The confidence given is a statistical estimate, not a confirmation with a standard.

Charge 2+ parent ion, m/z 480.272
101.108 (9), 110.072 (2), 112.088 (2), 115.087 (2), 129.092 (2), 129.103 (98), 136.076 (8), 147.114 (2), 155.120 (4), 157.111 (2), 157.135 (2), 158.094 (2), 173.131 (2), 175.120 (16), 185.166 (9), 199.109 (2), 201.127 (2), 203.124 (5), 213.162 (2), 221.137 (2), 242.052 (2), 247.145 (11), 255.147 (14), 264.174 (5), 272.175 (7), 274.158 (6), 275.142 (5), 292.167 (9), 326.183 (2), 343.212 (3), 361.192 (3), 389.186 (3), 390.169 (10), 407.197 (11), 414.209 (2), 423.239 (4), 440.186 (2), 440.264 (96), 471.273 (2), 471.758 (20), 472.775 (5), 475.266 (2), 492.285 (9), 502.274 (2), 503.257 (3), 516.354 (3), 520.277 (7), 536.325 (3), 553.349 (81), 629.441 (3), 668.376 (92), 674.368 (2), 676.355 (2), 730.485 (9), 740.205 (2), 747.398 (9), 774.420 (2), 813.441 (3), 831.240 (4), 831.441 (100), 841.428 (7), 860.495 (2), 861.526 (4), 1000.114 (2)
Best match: KYDLPAPR - firm
Modifications: none; Elemental formula: C44H70N12O12; Theoretical neutral mass: 958.5236 Da; Intensity explained: 71%; Bond coverage: 7 of 7; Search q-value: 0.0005; Neutral mass: 958.529 Da; Termini: one end was not made by the enzyme; Residues whose order the peaks leave open: none
Peak assignments: a_1 at 101.108, imm R-NH3 at 112.088, imm Y at 136.076, y_1-H2O at 157.111, y_1-NH3 at 158.094, y_1 at 175.120, y_2-NH3 at 255.147, a_2 at 264.174, y_2 at 272.175, b_2-H2O at 274.158, b_2-NH3 at 275.142, b_2 at 292.167, y_3-NH3 at 326.183, y_3 at 343.212, b_3-H2O at 389.186, b_3-NH3 at 390.169, b_3 at 407.197, y_4-NH3 at 423.239, y_4 at 440.264, parent-NH3++ at 471.758, a_4 at 492.285, b_4-H2O at 502.274, b_4-NH3 at 503.257, b_4 at 520.277, y_5-NH3 at 536.325, y_5 at 553.349, y_6 at 668.376, y_7 at 831.441

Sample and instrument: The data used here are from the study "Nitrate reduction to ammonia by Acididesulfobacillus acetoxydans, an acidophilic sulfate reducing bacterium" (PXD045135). In terms of species, the sample is from Acididesulfobacillus acetoxydans. The sample: strain: DSM 29876; material: cells; medium: anoxic basal medium with glycerol and yeast extract; time: mid-exponential phase; treatment: sulfate as electron acceptor (20 mM sulfate). The digesting enzyme was trypsin. Fragmentation was carried out by HCD, with Orbitrap Exploris 480 as the instrument.